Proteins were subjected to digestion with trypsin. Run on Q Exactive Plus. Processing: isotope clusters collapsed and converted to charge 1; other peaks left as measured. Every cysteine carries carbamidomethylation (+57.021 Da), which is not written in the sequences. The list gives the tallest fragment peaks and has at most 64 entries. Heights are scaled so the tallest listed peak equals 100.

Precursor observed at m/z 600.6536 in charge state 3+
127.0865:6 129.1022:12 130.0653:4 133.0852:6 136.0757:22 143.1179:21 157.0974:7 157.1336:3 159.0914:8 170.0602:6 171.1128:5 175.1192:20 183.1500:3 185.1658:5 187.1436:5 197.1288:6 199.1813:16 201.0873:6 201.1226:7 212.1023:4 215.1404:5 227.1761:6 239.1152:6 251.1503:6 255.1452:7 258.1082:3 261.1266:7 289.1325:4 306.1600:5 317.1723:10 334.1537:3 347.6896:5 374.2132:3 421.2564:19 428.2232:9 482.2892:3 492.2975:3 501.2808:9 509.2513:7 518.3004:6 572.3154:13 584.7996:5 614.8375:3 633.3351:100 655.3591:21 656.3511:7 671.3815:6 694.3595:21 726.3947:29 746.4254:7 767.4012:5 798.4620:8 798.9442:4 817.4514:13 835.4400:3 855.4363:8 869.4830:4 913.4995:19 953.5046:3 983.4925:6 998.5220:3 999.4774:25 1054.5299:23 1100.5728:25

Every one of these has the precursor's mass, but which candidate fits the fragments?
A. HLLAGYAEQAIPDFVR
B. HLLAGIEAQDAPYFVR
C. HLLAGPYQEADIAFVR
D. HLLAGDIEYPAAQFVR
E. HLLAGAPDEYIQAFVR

The answer is A. Matched b and y fragment ions: 14 for A, 4 for B, 4 for C, 4 for D and 4 for E.

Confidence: almost certain
Interpreted peaks:
175.1192  y1
421.2564  y3
633.3351  y5
317.1723  y5++
746.4254  y6
817.4514  y7
251.1503  b2
492.2975  b5
655.3591  b6
726.3947  b7
855.4363  b8
428.2232  b8++
983.4925  b9
1054.5299  b10
199.1813  internal-LL-CO
201.0873  internal-AE
227.1761  internal-LL
258.1082  internal-EQ
136.0757  immonium Y